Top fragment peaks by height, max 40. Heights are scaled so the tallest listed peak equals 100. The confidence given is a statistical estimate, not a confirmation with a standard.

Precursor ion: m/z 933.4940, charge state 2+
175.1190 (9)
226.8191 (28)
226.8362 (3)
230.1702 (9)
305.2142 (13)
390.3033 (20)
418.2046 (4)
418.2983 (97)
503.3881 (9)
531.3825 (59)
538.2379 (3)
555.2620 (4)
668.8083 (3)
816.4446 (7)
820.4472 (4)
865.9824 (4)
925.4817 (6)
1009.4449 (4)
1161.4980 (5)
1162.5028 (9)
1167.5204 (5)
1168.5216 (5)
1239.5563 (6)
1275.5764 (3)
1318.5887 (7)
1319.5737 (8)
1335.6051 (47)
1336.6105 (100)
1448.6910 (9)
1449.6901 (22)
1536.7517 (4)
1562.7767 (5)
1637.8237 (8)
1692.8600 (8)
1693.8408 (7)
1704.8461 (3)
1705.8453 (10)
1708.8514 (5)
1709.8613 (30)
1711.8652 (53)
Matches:
1. [+304.2071]-LIPAGTGYAYHQDR, high
Modified residues: a TMTpro tag on the N-terminus; Formula: C78[13C]7H129N21[15N]2O24; Theoretical neutral mass: 1864.9756 Da; Mass error: -1.2 ppm; Matched intensity: 46%; Backbone bonds with an ion: 7 of 13; Neutral mass: 1864.973 Da
Peak assignments: 175.1190 (y_1), 305.2142 (tag ion), 390.3033 (a_1), 418.2046 (y_3), 418.2983 (b_1), 503.3881 (a_2), 531.3825 (b_2), 538.2379 (y_4-NH3), 555.2620 (y_4), 1009.4449 (y_8), 1167.5204 (y_10), 1168.5216 (y_10 iso1), 1318.5887 (y_12-NH3), 1335.6051 (y_12), 1448.6910 (y_13)

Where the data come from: Digest: trypsin. Instrument: Orbitrap Fusion Lumos.